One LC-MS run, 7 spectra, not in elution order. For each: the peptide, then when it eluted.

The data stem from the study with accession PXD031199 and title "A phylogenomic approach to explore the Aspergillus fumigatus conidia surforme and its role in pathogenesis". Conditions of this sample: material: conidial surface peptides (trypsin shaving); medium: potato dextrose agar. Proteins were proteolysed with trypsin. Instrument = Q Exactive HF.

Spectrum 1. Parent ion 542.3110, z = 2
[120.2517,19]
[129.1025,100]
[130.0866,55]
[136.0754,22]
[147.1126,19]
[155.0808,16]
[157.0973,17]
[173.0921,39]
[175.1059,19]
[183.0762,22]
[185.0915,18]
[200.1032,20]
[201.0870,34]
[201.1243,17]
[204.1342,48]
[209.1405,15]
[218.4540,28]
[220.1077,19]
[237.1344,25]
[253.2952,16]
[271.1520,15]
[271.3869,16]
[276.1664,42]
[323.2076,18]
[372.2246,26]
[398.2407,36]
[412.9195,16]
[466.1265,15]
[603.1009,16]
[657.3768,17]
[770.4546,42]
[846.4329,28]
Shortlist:
#1 EAIIREPAGK - 0.99
Identified fragments: [(129.1025, "y1-H2O"), (130.0866, "y1-NH3"), (147.1126, "y1"), (173.0921, "a2"), (183.0762, "b2-H2O"), (201.0870, "b2"), (204.1342, "y2"), (372.2246, "y4"), (770.4546, "y7")]
Retention time: 27.6 min

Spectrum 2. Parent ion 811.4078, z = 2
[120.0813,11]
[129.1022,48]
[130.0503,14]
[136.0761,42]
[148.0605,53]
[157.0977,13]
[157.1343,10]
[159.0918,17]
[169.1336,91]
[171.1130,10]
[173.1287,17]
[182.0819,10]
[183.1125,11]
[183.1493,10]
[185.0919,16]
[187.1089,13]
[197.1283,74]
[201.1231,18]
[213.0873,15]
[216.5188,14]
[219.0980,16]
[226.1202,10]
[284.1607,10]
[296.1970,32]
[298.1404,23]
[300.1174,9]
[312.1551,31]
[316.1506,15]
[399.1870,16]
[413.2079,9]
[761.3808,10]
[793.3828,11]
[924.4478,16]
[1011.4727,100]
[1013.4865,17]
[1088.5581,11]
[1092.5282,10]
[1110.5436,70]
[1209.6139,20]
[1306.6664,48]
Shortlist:
#1 ISDPVVSYRETVGAE - 0.99
Identified fragments: [(129.1022, "VG-CO internal"), (130.0503, "y1-H2O"), (136.0761, "imm. Y"), (148.0605, "y1"), (157.0977, "VG internal"), (169.1336, "PV-CO internal"), (173.1287, "a2"), (183.1125, "b2-H2O"), (185.0919, "DP-CO internal"), (187.1089, "VS internal"), (197.1283, "PV internal"), (201.1231, "b2"), (213.0873, "DP internal"), (219.0980, "y2"), (296.1970, "PVV internal"), (298.1404, "b3-H2O"), (300.1174, "SDP internal"), (312.1551, "DPV internal"), (316.1506, "b3"), (399.1870, "SDPV internal"), (413.2079, "b4"), (761.3808, "y7"), (924.4478, "y8"), (1011.4727, "y9"), (1092.5282, "y10-H2O"), (1110.5436, "y10"), (1209.6139, "y11"), (1306.6664, "y12")]
Retention time: 46.2 min

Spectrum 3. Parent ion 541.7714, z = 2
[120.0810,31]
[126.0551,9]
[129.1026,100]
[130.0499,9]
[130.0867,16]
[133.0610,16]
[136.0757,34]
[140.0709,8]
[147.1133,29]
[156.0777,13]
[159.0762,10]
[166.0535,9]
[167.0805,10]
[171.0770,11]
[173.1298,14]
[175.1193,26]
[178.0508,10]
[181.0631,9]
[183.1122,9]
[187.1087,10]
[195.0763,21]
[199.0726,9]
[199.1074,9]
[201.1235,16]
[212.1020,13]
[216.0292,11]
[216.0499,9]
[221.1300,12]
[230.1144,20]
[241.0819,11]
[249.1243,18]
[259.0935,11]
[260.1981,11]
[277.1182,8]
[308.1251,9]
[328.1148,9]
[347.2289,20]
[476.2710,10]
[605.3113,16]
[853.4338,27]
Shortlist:
#1 TQTFEESIK - 0.99
Identified fragments: [(120.0810, "imm. F"), (129.1026, "y1-H2O"), (130.0867, "y1-NH3"), (147.1133, "y1"), (212.1020, "b2-H2O"), (230.1144, "b2"), (260.1981, "y2"), (347.2289, "y3"), (476.2710, "y4"), (605.3113, "y5"), (853.4338, "y7")]
Retention time: 32.5 min

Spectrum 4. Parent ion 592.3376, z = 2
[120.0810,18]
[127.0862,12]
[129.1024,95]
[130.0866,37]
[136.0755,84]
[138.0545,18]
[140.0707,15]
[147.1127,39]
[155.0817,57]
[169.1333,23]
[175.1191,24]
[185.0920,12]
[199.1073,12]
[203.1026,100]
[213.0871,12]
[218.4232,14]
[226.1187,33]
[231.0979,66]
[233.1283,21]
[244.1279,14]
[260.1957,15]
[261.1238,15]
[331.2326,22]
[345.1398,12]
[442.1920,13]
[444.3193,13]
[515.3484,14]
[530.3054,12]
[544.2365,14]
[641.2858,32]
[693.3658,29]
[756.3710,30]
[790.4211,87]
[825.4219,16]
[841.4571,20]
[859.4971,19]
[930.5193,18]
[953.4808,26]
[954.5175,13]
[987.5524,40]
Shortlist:
#1 VPGASEQAIAIK - 0.99
Identified fragments: [(129.1024, "y1-H2O"), (130.0866, "y1-NH3"), (147.1127, "y1"), (169.1333, "a2"), (226.1187, "PGA internal"), (260.1957, "y2"), (331.2326, "y3"), (345.1398, "SEQ internal"), (442.1920, "PGASE internal"), (444.3193, "y4"), (515.3484, "y5"), (859.4971, "y8"), (930.5193, "y9"), (987.5524, "y10")]
Retention time: 39.0 min

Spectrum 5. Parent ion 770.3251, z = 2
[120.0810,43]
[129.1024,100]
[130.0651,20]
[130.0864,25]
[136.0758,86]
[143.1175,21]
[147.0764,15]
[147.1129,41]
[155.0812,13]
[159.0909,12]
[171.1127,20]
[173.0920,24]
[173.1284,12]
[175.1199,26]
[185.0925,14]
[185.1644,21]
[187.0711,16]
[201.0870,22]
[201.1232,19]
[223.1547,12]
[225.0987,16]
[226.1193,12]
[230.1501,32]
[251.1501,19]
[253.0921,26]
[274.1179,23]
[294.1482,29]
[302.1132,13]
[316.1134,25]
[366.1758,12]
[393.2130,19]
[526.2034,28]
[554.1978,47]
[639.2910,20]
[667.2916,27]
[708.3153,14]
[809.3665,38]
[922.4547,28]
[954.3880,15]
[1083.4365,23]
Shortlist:
#1 DWDHLTGEEYM[+15.9949]K - 0.99
Identified fragments: [(129.1024, "y1-H2O"), (130.0864, "y1-NH3"), (136.0758, "imm. Y"), (147.1129, "y1"), (159.0909, "imm. W"), (230.1501, "y2-CH4SO"), (274.1179, "a2"), (294.1482, "y2"), (302.1132, "b2"), (316.1134, "GEE internal"), (366.1758, "DHL internal"), (393.2130, "y3-CH4SO"), (526.2034, "a4"), (554.1978, "b4"), (708.3153, "y6-CH4SO"), (809.3665, "y7-CH4SO"), (922.4547, "y8-CH4SO"), (954.3880, "b8"), (1083.4365, "b9")]
Retention time: 43.0 min

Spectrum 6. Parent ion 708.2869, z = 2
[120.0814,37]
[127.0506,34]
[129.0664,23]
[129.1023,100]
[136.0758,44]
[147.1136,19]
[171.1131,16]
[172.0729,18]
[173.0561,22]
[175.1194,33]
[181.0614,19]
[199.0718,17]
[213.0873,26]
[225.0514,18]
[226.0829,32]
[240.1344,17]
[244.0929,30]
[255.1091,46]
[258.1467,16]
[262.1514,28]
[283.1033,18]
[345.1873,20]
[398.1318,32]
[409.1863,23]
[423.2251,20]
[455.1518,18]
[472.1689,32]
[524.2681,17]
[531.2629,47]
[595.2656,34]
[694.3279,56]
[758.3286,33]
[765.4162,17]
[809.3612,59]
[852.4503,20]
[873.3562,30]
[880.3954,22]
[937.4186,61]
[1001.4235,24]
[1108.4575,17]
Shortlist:
#1 GDAGNGADYWM[+15.9949]SR - 0.99
Identified fragments: [(136.0758, "imm. Y"), (173.0561, "b2"), (175.1194, "y1"), (226.0829, "b3-H2O"), (244.0929, "b3"), (262.1514, "y2"), (283.1033, "b4-H2O"), (345.1873, "y3-CH4SO"), (398.1318, "b5-NH3"), (409.1863, "y3"), (455.1518, "b6-NH3"), (595.2656, "y4"), (694.3279, "y5-CH4SO"), (758.3286, "y5"), (809.3612, "y6-CH4SO"), (873.3562, "y6"), (880.3954, "y7-CH4SO"), (937.4186, "y8-CH4SO"), (1001.4235, "y8")]
Retention time: 37.2 min

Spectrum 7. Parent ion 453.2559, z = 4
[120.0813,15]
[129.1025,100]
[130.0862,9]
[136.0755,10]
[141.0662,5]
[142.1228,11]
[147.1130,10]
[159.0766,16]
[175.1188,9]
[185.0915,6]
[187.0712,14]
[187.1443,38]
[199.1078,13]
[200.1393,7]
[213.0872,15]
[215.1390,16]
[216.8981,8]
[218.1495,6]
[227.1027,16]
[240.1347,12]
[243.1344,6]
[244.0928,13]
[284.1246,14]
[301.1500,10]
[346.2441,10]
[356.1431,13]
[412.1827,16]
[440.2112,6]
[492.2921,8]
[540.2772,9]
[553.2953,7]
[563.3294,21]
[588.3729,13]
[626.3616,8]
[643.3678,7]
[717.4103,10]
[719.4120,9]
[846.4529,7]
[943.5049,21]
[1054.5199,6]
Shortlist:
#1 ITLKPDAQPEELEKAK - 0.99
Identified fragments: [(129.1025, "y1-H2O"), (130.0862, "y1-NH3"), (147.1130, "y1"), (187.1443, "a2"), (200.1393, "y2-H2O"), (215.1390, "b2"), (218.1495, "y2"), (284.1246, "PDA internal"), (346.2441, "y3"), (356.1431, "PEE internal"), (412.1827, "PDAQ internal"), (588.3729, "y5"), (717.4103, "y6"), (846.4529, "y7"), (943.5049, "y8")]
Retention time: 41.4 min